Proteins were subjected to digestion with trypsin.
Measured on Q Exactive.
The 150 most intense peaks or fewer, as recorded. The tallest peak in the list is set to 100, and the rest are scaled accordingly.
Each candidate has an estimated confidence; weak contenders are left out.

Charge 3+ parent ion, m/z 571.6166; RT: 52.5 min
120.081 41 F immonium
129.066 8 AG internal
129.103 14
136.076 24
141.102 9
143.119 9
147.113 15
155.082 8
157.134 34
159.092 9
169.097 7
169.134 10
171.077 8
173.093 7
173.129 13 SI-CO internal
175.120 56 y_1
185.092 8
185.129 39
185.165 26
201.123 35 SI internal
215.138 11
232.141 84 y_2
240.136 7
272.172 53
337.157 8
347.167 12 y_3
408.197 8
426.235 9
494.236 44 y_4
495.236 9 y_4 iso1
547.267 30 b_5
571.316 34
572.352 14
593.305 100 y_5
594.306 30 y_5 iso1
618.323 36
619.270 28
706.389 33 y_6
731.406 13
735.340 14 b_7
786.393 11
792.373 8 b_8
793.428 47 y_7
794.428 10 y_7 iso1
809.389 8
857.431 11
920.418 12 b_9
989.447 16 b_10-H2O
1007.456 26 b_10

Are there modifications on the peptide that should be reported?
No, none to report.

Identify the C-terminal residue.
Arginine (R)

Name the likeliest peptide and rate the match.
RAGFDTSGQSIVFDGR
Confidence: 0.99
Alternative assignments: none found

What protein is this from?
DNA-directed RNA polymerase subunit beta (rpoB, A1B015), residues 1237 to 1252.

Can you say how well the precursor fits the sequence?
Computed m/z 571.6165, giving +0.1 ppm error.

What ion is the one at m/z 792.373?
At m/z 792.373 the ion is b_8, which denotes the first 8 residues (RAGFDTSG), charge 1+.